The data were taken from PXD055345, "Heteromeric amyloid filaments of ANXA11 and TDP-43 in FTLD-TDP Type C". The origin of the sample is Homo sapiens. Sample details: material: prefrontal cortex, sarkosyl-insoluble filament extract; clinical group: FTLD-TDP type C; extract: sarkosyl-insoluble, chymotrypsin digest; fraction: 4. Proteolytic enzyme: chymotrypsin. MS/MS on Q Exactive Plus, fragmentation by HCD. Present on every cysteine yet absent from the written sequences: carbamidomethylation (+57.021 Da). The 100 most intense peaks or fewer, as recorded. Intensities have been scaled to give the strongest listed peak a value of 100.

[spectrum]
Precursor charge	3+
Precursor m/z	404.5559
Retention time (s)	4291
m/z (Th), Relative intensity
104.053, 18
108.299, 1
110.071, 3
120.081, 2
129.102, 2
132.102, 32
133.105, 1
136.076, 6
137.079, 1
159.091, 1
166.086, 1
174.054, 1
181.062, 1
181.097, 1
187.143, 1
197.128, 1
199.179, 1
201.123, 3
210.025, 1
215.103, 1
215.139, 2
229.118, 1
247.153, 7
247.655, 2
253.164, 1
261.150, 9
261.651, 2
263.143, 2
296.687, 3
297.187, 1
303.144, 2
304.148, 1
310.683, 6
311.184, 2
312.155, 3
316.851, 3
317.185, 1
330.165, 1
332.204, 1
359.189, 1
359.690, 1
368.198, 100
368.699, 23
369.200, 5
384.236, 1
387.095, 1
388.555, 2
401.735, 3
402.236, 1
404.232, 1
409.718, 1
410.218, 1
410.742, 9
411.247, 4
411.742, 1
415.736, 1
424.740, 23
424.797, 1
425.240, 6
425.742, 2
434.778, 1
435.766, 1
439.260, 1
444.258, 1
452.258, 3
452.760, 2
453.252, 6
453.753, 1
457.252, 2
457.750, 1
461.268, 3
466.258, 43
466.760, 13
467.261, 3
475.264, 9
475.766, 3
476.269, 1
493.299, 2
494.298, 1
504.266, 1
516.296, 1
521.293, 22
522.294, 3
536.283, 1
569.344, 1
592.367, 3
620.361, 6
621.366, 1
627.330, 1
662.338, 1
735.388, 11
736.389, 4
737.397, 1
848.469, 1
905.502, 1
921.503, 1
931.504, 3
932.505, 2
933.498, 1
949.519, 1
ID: IRGGHVDLTML
Posterior probability: 99%
Mods: none
Calculated monoisotopic mass: 1210.6492 Da
Error: -2.8 ppm
Matched intensity: 80%
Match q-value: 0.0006
Organism: Homo sapiens
Cleavage: one end was not made by the enzyme
Peak assignments:
- immonium M, 104.053
- immonium H, 110.071
- y(1), 132.102
- y(1) isotope, 133.105
- LT-CO internal, 187.143
- LT-H2O internal, 197.128
- DL-CO internal, 201.123
- VD internal, 215.103
- LT internal, 215.139
- DL internal, 229.118
- b(2)-NH3, 253.164
- b(5)++, 261.150
- b(5)++ isotope, 261.651
- y(2), 263.143
- b(6)++, 310.683
- b(6)++ isotope, 311.184
- DLT-H2O internal, 312.155
- DLT internal, 330.165
- b(7)-H2O++, 359.189
- b(7)++, 368.198
- b(7)++ isotope, 368.699
- b(7)++ 2nd isotope, 369.200
- b(4), 384.236
- b(8)-H2O++, 415.736
- b(8)++, 424.740
- b(8)++ isotope, 425.240
- b(8)++ 2nd isotope, 425.742
- b(9)-H2O++, 466.258
- b(9)-H2O++ isotope, 466.760
- b(9)-H2O++ 2nd isotope, 467.261
- b(9)++, 475.264
- b(9)++ isotope, 475.766
- b(9)++ 2nd isotope, 476.269
- a(5), 493.299
- a(5) isotope, 494.298
- b(5)-NH3, 504.266
- b(5), 521.293
- b(5) isotope, 522.294
- a(6), 592.367
- b(6), 620.361
- b(6) isotope, 621.366
- b(7), 735.388
- b(7) isotope, 736.389
- b(7) 2nd isotope, 737.397
- b(8), 848.469
- b(9)-H2O, 931.504
- b(9)-H2O isotope, 932.505
- b(9), 949.519